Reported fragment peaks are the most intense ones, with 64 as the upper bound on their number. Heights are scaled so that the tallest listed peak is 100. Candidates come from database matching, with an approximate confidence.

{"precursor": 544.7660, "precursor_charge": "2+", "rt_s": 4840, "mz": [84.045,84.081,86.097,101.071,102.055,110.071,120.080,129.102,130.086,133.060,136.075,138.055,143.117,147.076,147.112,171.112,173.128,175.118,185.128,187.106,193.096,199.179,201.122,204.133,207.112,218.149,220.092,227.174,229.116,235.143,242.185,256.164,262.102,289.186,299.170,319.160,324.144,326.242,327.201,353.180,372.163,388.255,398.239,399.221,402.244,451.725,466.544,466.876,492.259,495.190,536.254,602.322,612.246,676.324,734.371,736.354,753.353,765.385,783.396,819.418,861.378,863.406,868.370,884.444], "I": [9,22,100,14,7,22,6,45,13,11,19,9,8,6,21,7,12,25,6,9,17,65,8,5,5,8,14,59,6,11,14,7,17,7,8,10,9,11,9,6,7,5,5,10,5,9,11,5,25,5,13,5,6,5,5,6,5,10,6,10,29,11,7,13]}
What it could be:
1. [Gln->pyro-Glu]-QLQSSAATGSR, 60%
Precursor neutral mass: 1087.517 Da
Fragment matches: 86.097 (imm L/I) | 175.118 (y1+) | 101.071 (imm Q) | 536.254 (precursor-NH3++) | 84.045 (a1+) | 736.354 (y8+) | 353.180 (b3+) | 753.353 (b8-NH3+) | 207.112 (b2-H2O+)

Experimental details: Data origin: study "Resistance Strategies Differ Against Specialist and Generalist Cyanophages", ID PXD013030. Enzyme used for proteolysis: trypsin. Instrument: Q Exactive, HCD.